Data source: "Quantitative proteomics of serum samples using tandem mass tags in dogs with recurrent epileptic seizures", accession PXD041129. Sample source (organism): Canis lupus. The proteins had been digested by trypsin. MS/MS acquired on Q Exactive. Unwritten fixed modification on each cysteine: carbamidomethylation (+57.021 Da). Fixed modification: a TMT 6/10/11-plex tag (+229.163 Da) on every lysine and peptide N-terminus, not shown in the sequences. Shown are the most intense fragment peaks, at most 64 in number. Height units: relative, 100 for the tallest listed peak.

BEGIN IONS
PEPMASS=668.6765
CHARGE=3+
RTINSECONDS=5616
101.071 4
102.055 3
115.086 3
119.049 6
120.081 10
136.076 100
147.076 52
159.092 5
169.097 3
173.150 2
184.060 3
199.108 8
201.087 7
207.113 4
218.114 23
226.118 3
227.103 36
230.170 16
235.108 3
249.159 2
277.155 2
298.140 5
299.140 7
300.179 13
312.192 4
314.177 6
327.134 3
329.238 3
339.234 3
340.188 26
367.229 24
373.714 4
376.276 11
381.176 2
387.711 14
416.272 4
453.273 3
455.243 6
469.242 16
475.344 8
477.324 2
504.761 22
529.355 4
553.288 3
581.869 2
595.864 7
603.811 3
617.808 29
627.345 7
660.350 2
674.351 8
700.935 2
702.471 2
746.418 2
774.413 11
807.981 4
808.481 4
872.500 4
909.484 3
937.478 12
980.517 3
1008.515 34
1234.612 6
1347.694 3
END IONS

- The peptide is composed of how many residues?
  14 amino acid residues.

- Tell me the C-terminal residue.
  Q = glutamine.

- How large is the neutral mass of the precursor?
  Multiplying (m/z − 1.00728) by 3 gives a neutral mass of 2003.008 Da.

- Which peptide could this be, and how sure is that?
  1) HPYFYAPELLYYAQ, 99%

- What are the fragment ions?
  147.076 = y1, 218.114 = y2, 381.176 = y3, 367.229 = b1, 627.345 = b3, 314.177 = b3^2+, 774.413 = b4, 387.711 = b4^2+, 937.478 = b5, 469.242 = b5^2+, 1008.515 = b6, 504.761 = b6^2+, 553.288 = b7^2+, 1234.612 = b8, 617.808 = b8^2+, 1347.694 = b9, 674.351 = b9^2+, 201.087 = y2-NH3, 339.234 = a1, 746.418 = a4, 909.484 = a5, 980.517 = a6, 169.097 = internal AP, 199.108 = internal PE-CO, 207.113 = internal YA-CO, 227.103 = internal PE, 235.108 = internal YA, 249.159 = internal LY-CO, 277.155 = internal LY, 298.140 = internal APE, 299.140 = internal YY-CO, 327.134 = internal YY, 340.188 = internal PEL, 453.273 = internal PELL, 101.071 = immonium Q, 102.055 = immonium E, 120.081 = immonium F, 136.076 = immonium Y, 230.170 = whole tag

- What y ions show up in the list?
  y1, y2 and y3.

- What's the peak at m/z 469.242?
  m/z 469.242 = b5^2+; the first 5 residues (HPYFY), charge 2+.

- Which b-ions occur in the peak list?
  b1, b3, b4, b5, b6, b7, b8 and b9.

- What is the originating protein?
  Albumin (ALB, P49822), residues 170 to 183.